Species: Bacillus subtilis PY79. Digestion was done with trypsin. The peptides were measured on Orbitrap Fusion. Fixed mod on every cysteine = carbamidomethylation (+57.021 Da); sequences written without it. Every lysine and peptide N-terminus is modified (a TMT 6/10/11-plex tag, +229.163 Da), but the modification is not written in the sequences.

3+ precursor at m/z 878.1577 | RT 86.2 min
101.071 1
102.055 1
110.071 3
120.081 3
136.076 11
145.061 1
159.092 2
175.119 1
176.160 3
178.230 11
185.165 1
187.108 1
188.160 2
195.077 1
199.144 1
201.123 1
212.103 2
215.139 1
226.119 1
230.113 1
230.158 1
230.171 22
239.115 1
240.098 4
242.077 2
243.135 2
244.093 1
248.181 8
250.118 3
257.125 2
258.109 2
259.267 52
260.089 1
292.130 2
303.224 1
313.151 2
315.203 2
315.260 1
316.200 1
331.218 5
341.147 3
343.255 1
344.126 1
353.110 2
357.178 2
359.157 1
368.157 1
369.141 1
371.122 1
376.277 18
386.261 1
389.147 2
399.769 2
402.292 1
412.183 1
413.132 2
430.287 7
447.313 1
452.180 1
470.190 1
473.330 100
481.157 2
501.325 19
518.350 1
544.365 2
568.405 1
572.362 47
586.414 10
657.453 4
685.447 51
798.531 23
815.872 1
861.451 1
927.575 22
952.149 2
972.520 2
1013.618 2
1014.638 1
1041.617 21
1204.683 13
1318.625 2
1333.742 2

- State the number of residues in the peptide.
  Number of residues: 20.

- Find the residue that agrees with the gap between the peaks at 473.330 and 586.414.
  Taking the difference yields 113.084, in agreement with leucine or isoleucine (L/I), residue mass 113.084.

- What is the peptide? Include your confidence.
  {"TVAAILENYQQEDGSVVIPK": "99%"}

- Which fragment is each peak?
  376.277: y1 +K, 473.330: y2 +P, 586.414: y3 +I, 331.218: b1 +T, 430.287: b2 +V, 501.325: b3 +A, 572.362: b4 +A, 685.447: b5 +I, 798.531: b6 +L, 927.575: b7 +E, 1041.617: b8 +N, 1204.683: b9 +Y, 568.405: y3-H2O, 303.224: a1, 402.292: a2, 544.365: a4, 657.453: a5, 1013.618: a8, 145.061: internal-GS, 187.108: internal-SV, 199.144: internal-VV, 215.139: internal-LE-CO, 230.113: internal-QE-CO, 240.098: internal-QE-H2O, 242.077: internal-DGS-H2O, 243.135: internal-LE, 244.093: internal-EN, 257.125: internal-QQ, 258.109: internal-QE, 260.089: internal-DGS, 292.130: internal-YQ, 357.178: internal-LEN, 359.157: internal-DGSV, 101.071: Q immonium, 102.055: E immonium, 136.076: Y immonium, 230.171: tag ion

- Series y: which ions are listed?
  y1, y2 and y3.

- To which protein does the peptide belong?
  Serine--tRNA ligase (serS, P37464), residues 392 to 411.

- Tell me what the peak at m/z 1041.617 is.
  The identity of the m/z 1041.617 peak is b8: the first 8 residues (TVAAILEN), charge 1+.

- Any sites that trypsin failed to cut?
  Zero.